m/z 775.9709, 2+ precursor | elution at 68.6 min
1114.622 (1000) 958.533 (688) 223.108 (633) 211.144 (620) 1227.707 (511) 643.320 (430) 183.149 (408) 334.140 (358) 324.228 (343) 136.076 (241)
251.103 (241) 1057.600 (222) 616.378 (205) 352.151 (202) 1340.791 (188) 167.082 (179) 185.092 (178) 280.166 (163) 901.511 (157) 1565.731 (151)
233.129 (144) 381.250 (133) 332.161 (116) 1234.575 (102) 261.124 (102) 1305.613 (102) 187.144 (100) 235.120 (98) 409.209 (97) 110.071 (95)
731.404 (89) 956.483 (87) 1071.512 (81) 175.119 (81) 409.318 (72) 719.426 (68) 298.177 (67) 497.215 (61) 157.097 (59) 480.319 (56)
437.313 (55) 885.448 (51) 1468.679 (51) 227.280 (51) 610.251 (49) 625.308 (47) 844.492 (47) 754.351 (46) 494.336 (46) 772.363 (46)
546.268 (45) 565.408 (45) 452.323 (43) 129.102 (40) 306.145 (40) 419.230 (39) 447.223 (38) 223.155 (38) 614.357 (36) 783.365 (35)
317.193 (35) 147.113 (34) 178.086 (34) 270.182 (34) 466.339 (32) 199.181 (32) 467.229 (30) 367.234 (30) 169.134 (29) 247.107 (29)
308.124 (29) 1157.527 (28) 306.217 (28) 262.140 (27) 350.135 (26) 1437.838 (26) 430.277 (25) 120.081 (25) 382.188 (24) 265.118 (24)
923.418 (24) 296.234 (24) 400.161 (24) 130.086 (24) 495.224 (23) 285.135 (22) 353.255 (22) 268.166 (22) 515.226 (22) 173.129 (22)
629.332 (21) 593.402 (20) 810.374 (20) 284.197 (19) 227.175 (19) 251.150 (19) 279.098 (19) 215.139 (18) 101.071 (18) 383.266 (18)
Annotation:
mz,ion
175.119,y(1) +R
317.193,y(3) +AA
430.277,y(4) +I
616.378,y(6) +SV
731.404,y(7) +D
844.492,y(8) +I
901.511,y(9) +G
958.533,y(10) +G
1057.600,y(11) +V
1114.622,y(12) +G
1227.707,y(13) +I
614.357,y(13)(2+)
1340.791,y(14) +I
1437.838,y(15) +P
719.426,y(15)(2+)
211.144,b(2) +LP
324.228,b(3) +I
437.313,b(4) +I
494.336,b(5) +G
593.402,b(6) +V
306.217,b(3)-H2O
183.149,a(2)
296.234,a(3)
409.318,a(4)
466.339,a(5)
565.408,a(6)
129.102,int(GV-CO)
157.097,int(GV)
199.181,int(II-CO)
227.175,int(II)
270.182,int(IGV)
284.197,int(IIG)
381.250,int(PIIG)
383.266,int(IIGV)
480.319,int(PIIGV)
Proposed peptide: LPIIGVGGIDSVIAAR (99%)
Mods: none
Molecular formula: C70H123N19O20
Calculated monoisotopic mass: 1549.9192 Da
Error: +5.2 ppm
Share of listed intensity explained: 51%
Cleavages seen: 13 of 15
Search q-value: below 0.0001
Residues the ladder does not order: S11-V12
Likely interfering peptide: SYTLPSLPYAYDALEPHFDK/3 at m/z 776.38, with y(1) 147.113, b(2) 251.103, y(2) 262.140, b(3) 352.151, y(3) 409.209, y(4) 546.268, y(5) 643.320, y(6) 772.363, y(7) 885.448, y(8) 956.483, y(9) 1071.512, y(10) 1234.575, y(11) 1305.613, y(12) 1468.679, y(13) 1565.731

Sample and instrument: Proteolytic enzyme: trypsin. Fragmentation was carried out by HCD.